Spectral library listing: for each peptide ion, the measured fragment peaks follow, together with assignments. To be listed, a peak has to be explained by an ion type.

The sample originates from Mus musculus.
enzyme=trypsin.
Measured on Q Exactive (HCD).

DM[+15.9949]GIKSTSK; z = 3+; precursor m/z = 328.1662
74.060 121 y1(2+)
84.081 984 imm K-17
86.097 410 imm L/I
88.039 282 a1
101.107 34 imm K
129.102 999 y1-18
130.086 185 y1-17
147.112 243 y1
199.071 151 b2-64
202.610 44 y4-18(2+)
211.615 33 y4(2+)
216.134 52 y2-18
234.144 246 y2
256.092 65 b3-64
263.068 77 b2
267.149 65 y5-17(2+)
275.663 78 y5(2+)
302.081 34 b3-18
306.833 79 prec-64(3+)
317.182 34 y3-18
320.090 65 b3
332.204 190 y6(2+)
335.192 126 y3
360.715 150 y7(2+)
369.175 80 b4-64
422.223 277 y4
532.310 31 y5-18
550.318 211 y5
ID confidence: 0.99

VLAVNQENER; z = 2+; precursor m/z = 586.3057
84.045 141 imm E-18
86.097 999 imm L/I
143.117 216 AV-28 internal
157.133 119 LA-28 internal
171.113 88 AV internal
175.118 361 y1
185.127 80 LA internal
185.164 900 a2
213.159 835 b2
243.108 82 NQ internal
284.196 355 b3
304.161 786 y2
401.177 88 y3-17
547.250 82 y4
675.304 117 y5
789.343 437 y6
888.414 288 y7
959.451 472 y8
ID confidence: 0.99

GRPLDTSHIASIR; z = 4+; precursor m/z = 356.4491
110.071 659 imm H
112.087 73 imm R-17
158.092 85 y1-17
173.128 61 SI-28 internal
175.118 419 y1
183.149 172 PL-28 internal
189.086 67 TS internal
197.102 999 b2-17
201.122 75 SI internal
211.143 62 PL internal
214.129 451 b2
223.155 145 HI-28 internal
225.097 210 SH internal
251.149 99 HI internal
270.150 43 b5(2+)
271.174 45 y2-17
288.202 90 y2
308.134 68 TSH-18 internal
311.181 207 b3
326.145 98 TSH internal
326.170 149 PLD internal
338.181 88 SHI internal
348.710 370 y6(2+)
358.206 58 y3-17
375.234 239 y3
392.225 167 y7(2+)
396.271 135 a4
424.265 177 b4
428.259 53 y4-18
441.172 59 DTSH internal
442.750 74 y8(2+)
446.271 898 y4
491.258 69 y9-18(2+)
500.263 110 y9(2+)
539.291 107 b5
559.354 785 y5
696.413 146 y6
783.443 81 y7
ID confidence: 0.99